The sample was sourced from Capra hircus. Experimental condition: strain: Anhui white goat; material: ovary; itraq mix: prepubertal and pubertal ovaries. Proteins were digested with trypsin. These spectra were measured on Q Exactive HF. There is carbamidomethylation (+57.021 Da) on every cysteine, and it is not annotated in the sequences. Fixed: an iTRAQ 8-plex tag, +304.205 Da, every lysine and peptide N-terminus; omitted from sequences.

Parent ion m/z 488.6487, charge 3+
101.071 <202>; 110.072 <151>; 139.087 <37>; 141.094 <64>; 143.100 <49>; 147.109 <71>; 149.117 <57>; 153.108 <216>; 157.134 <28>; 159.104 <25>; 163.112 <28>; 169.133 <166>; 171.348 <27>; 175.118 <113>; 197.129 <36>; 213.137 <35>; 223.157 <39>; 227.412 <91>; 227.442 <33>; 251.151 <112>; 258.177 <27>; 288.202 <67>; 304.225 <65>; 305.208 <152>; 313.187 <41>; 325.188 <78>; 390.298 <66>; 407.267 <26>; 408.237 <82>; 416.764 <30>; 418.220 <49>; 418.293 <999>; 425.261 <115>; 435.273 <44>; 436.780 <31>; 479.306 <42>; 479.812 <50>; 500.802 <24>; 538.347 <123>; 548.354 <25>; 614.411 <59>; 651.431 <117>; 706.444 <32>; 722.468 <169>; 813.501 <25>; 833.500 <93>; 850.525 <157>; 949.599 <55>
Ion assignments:
imm. Q	101.071
imm. H	110.072
internal PV-CO	169.133
y1+	175.118
internal PV	197.129
y3++	213.137
internal LH-CO	223.157
internal LH	251.151
y2+	288.202
internal QAL	313.187
internal PVQ	325.188
a1+	390.298
y3-NH3+	408.237
b1+	418.293
y3+	425.261
internal ALLH	435.273
y4+	538.347
b3+	614.411
y5+	651.431
y6+	722.468
b5+	813.501
y7-NH3+	833.500
y7+	850.525
y8+	949.599
Putative peptide: IPVQALLHLR [confident, 99%]
Modifications: only the fixed ones; Theoretical neutral mass: 1462.9291 Da; Share of listed intensity explained: 71%; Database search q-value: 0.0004; Protein: Guanine nucleotide-binding protein-like 1 (GNL1, A0A452FB45); Protein positions: 451-460; Protein's organism: Capra hircus; Measured neutral mass: 1462.924 Da